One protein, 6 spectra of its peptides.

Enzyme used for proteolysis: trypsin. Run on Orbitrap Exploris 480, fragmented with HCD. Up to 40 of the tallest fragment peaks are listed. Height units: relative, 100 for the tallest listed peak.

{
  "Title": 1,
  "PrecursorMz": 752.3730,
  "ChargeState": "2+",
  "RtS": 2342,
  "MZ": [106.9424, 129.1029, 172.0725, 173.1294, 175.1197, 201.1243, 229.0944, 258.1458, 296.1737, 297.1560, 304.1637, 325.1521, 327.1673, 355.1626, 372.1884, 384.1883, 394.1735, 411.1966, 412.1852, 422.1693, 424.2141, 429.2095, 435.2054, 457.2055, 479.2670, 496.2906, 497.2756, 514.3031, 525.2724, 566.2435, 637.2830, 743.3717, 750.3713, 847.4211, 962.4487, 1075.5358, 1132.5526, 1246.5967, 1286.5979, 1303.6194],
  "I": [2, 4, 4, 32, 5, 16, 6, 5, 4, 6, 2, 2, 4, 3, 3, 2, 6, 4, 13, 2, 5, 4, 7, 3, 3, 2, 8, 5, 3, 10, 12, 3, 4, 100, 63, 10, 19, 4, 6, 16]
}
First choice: SLGNGIDPLAMMER (prob. 0.99)
Matched peaks: 172.07 (internal GN), 173.13 (a2), 175.12 (y1), 201.12 (b2), 229.09 (internal GNG), 258.15 (b3), 304.16 (y2), 355.16 (b4-NH3), 372.19 (b4), 411.20 (b5-H2O), 412.19 (b5-NH3), 424.21 (y7^2+), 429.21 (b5), 435.21 (y3), 525.27 (b6-NH3), 566.24 (y4), 637.28 (y5), 743.37 (prec-H2O^2+), 750.37 (y6), 847.42 (y7), 962.45 (y8), 1075.54 (y9), 1132.55 (y10), 1246.60 (y11), 1286.60 (y12-NH3), 1303.62 (y12)

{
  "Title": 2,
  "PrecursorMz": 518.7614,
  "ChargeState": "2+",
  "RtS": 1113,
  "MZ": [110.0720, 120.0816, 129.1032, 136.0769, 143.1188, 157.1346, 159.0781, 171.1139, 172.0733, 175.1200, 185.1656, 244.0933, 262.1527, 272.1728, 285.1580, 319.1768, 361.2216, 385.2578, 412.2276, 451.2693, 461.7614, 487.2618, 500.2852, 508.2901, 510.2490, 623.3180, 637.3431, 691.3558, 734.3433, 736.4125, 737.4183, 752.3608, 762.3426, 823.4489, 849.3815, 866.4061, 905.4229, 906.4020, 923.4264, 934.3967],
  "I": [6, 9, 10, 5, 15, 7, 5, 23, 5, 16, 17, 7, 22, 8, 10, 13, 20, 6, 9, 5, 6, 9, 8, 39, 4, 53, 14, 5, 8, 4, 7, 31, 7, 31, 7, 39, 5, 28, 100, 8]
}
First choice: LGNEDFVSR (prob. 0.99)
Matched peaks: 120.08 (immonium F), 143.12 (a2), 171.11 (b2), 172.07 (internal GN), 175.12 (y1), 244.09 (internal NE), 262.15 (y2), 285.16 (b3), 361.22 (y3), 508.29 (y4), 510.25 (prec-NH3^2+), 623.32 (y5), 752.36 (y6), 849.38 (y7-NH3), 866.41 (y7), 905.42 (y8-H2O), 906.40 (y8-NH3), 923.43 (y8)
Probable co-eluting peptide: IVSVHDLPR/2 at m/z 518.31, with 272.17 (y2), 385.26 (y3), 500.29 (y4), 637.34 (y5), 736.41 (y6), 823.45 (y7)

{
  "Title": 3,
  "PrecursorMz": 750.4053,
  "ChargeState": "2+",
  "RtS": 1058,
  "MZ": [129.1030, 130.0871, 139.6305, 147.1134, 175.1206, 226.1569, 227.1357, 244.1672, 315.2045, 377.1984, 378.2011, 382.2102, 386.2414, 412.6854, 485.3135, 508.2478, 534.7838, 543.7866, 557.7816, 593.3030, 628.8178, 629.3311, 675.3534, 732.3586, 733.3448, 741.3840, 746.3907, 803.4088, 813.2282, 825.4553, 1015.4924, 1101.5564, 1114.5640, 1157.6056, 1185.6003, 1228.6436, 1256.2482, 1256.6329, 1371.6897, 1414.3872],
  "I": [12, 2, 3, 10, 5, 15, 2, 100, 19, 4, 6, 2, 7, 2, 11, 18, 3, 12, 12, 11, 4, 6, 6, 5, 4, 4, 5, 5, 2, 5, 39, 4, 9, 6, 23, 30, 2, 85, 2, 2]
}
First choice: LERFEAGPDVAAPK (prob. 0.90)
Matched peaks: 129.10 (y1-H2O), 130.09 (y1-NH3), 147.11 (y1), 226.16 (y2-H2O), 227.14 (y2-NH3), 244.17 (y2), 315.20 (y3), 382.21 (b3-NH3), 386.24 (y4), 485.31 (y5), 508.25 (b9^2+), 557.78 (b10^2+), 593.30 (b11^2+), 628.82 (b12^2+), 629.33 (y12^2+), 675.35 (b5), 741.38 (prec-H2O^2+), 746.39 (b6), 803.41 (b7), 825.46 (y9), 1015.49 (b9), 1101.56 (y11), 1114.56 (b10), 1157.61 (a11), 1185.60 (b11), 1228.64 (a12), 1256.63 (b12)

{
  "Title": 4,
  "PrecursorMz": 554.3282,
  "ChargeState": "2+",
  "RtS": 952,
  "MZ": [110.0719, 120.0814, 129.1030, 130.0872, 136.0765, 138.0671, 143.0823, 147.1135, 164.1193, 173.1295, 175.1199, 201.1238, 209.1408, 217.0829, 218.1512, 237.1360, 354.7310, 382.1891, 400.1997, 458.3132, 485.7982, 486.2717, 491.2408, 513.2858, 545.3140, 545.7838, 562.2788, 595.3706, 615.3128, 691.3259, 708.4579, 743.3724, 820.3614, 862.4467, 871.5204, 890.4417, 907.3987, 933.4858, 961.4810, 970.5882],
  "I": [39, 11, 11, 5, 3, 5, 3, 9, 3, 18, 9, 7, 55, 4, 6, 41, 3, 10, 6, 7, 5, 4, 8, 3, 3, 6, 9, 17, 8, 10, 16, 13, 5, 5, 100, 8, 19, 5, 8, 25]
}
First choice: HVYIHALVR (prob. 0.99)
Matched peaks: 110.07 (immonium H), 136.08 (immonium Y), 175.12 (y1), 209.14 (a2), 237.14 (b2), 354.73 (y6^2+), 382.19 (b3-H2O), 400.20 (b3), 458.31 (y4), 485.80 (y8^2+), 513.29 (b4), 595.37 (y5), 708.46 (y6), 871.52 (y7), 970.59 (y8)
Probable co-eluting peptide: RESIEQFAK/2 at m/z 554.30, with 147.11 (y1), 218.15 (y2), 486.27 (b4), 615.31 (b5), 743.37 (b6), 890.44 (b7), 961.48 (b8)

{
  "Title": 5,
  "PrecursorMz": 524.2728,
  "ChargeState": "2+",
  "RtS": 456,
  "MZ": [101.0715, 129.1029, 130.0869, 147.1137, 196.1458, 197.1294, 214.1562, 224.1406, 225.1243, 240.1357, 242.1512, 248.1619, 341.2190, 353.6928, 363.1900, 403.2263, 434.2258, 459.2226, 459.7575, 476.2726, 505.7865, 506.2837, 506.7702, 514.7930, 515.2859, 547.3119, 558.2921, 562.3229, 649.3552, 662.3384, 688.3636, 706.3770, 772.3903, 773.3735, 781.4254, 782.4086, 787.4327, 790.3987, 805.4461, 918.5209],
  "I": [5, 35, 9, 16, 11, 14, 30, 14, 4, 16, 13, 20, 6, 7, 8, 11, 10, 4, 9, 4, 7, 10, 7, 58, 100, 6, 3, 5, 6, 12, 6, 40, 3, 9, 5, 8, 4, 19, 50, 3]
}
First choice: EKQDALSEK (prob. 0.99)
Matched peaks: 101.07 (immonium Q), 129.10 (y1-H2O), 130.09 (y1-NH3), 147.11 (y1), 240.14 (b2-H2O), 363.19 (y3), 476.27 (y4), 547.31 (y5), 662.34 (y6), 772.39 (b7), 773.37 (y7-NH3), 790.40 (y7)
Probable co-eluting peptide: QLVGSKGETK/2 at m/z 523.80, with 242.15 (b2), 248.16 (y2), 341.22 (b3), 434.23 (y4), 562.32 (y5), 649.36 (y6), 706.38 (y7), 805.45 (y8)

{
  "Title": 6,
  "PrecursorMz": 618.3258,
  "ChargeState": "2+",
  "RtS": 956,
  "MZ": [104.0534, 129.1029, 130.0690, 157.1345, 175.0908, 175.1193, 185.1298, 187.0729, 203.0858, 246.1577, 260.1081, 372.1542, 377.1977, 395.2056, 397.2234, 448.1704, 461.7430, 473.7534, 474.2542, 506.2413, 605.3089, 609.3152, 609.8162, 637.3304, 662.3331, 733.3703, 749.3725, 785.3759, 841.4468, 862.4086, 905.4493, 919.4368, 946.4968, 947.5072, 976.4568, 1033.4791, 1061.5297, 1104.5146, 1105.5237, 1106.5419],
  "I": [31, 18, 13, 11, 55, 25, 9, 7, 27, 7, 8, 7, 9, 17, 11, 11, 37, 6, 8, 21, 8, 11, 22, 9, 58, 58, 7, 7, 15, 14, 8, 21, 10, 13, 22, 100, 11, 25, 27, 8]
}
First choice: LAEERIEGYR (prob. 0.99)
Matched peaks: 157.13 (a2), 175.12 (y1), 185.13 (b2), 395.21 (y3), 397.22 (y6^2+), 461.74 (y7^2+), 506.24 (y4-H2O), 609.32 (prec-H2O^2+), 609.82 (prec-NH3^2+), 637.33 (y5), 841.45 (b7), 905.45 (y7-NH3), 1061.53 (b9), 1105.52 (y9-NH3)
Probable co-eluting peptide: MAGGGEAGVEMAR/2 at m/z 618.28, with 203.09 (b2), 246.16 (y2), 260.11 (b3), 377.20 (y3), 605.31 (y5), 662.33 (y6), 733.37 (y7), 862.41 (y8), 919.44 (y9), 976.46 (y10), 1033.48 (y11), 1104.51 (y12)

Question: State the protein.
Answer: Valine--tRNA ligase (valS, A0A4P6HFE9, Solidesulfovibrio carbinolicus).

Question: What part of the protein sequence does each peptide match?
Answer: HVYIHALVR (513-521), SLGNGIDPLAMMER (531-544), LAEERIEGYR (566-575), LERFEAGPDVAAPK (784-797), LGNEDFVSR (844-852), EKQDALSEK (863-871).

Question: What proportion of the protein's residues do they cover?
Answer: Covered: 65 of 888 residues = 7%.